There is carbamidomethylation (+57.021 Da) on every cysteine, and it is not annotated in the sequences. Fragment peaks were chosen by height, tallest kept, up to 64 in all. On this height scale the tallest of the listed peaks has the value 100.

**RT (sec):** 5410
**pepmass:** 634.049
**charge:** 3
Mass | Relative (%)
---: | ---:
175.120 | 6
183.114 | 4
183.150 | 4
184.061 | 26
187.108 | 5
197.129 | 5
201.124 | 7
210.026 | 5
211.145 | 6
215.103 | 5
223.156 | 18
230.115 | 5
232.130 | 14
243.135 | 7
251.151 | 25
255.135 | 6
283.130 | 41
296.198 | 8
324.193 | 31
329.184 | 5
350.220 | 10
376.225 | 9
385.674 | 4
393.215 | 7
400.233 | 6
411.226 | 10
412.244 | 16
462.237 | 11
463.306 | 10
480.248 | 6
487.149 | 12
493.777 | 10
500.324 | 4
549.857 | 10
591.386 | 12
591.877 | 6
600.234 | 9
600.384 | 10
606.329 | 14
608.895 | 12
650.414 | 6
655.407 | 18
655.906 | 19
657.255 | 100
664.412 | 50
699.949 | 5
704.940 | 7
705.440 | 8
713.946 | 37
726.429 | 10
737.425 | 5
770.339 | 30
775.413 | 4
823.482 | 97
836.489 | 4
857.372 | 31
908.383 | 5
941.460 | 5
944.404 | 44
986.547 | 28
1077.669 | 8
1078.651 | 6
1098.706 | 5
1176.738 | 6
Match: HIVLKPPTIVTQVIEVN
Match confidence: firm, 99%
Mods: none; Matched intensity: 26%; Bonds covered: 9 of 16; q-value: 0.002; Source protein: Collagen alpha-3(VI) chain (COL6A3, P12111); Neutral mass: 1899.125 Da; Peptide ends: one end was not made by the enzyme; Order not shown by the fragments: H1-I2, K5-I9, I14-E15, V16-N17
Peak annotations:
232.13	y(2)
251.15	b(2)
350.22	b(3)
463.31	b(4)
500.32	b(9)^2+
1098.71	b(10)
549.86	b(10)^2+
600.38	b(11)^2+
664.41	b(12)^2+
713.95	b(13)^2+
215.10	y(2)-17
655.41	b(12)-18^2+
704.94	b(13)-18^2+
705.44	b(13)-17^2+
223.16	a(2)
329.18	int. VTQ
655.91	b(12)-18^2+ iso1

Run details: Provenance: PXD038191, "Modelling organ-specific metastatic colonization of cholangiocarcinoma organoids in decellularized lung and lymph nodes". Species of origin: Homo sapiens. Conditions of this sample: material: decellularized lung tissue. Peptides were produced with trypsin as the protease. Measured on Orbitrap Fusion Lumos (HCD).